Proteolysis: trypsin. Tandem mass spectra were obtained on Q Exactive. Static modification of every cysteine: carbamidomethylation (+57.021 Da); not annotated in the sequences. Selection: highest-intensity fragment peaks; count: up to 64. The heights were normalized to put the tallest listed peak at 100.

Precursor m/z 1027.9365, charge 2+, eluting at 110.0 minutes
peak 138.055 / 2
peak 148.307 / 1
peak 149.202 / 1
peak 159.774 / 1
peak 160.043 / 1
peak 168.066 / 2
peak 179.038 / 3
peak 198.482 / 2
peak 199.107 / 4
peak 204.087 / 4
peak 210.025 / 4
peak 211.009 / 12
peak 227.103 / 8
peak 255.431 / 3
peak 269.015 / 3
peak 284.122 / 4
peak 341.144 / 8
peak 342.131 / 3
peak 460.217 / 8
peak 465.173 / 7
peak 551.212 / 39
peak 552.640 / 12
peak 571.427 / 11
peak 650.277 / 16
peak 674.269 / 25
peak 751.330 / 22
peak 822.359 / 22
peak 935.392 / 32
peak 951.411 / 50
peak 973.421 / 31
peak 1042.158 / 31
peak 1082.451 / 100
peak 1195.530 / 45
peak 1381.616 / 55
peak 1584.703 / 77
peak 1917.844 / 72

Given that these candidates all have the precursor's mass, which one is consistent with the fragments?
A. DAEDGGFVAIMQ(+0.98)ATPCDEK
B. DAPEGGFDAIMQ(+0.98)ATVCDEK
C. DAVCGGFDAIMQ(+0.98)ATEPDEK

B = DAPEGGFDAIMQ(+0.98)ATVCDEK.

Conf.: 0.99
Fragment matches: 199.107 = internal PE-CO, 227.103 = internal PE, 284.122 = b3, 341.144 = internal PEGG, 551.212 = y4, 650.277 = y5, 674.269 = b7, 751.330 = y6, 822.359 = y7, 951.411 = y8, 973.421 = b10, 1082.451 = y9, 1195.530 = y10, 1381.616 = y12